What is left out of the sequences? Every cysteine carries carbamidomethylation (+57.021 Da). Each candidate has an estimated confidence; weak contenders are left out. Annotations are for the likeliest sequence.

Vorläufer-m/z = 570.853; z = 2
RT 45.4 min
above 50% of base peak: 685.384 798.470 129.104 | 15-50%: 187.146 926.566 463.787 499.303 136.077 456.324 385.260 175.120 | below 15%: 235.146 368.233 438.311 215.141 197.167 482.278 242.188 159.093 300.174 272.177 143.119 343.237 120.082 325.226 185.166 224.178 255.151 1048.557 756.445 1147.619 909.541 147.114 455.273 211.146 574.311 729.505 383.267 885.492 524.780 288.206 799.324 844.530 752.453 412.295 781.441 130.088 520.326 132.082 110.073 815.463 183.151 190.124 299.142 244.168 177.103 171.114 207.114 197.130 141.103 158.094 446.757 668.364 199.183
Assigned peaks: 175.120: y1; 288.206: y2; 385.260: y3; 499.303: y4; 685.384: y5; 798.470: y6; 926.566: y7; 463.787: y7^2; 520.326: y8^2; 215.141: b2; 343.237: b3; 456.324: b4; 756.445: b6; 158.094: y1-NH3; 368.233: y3-NH3; 482.278: y4-NH3; 668.364: y5-NH3; 781.441: y6-NH3; 909.541: y7-NH3; 455.273: y7-NH3^2; 197.130: b2-H2O; 325.226: b3-H2O; 438.311: b4-H2O; 187.146: a2; 183.151: PL-CO internal; 211.146: PL internal; 242.188: LK internal; 272.177: LW-CO internal; 300.174: LW internal; 159.093: W immonium
Proposed sequence: TLKLWNPLR
How sure: confident, 99%
Alternatives: none
Intensity explained: 74%; Cleavages seen: 8 of 8; Protein's organism: Homo sapiens; Order taken from the database: none

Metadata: The sample was sourced from Homo sapiens. Proteins were subjected to digestion with trypsin. For these spectra the fragmentation method was HCD.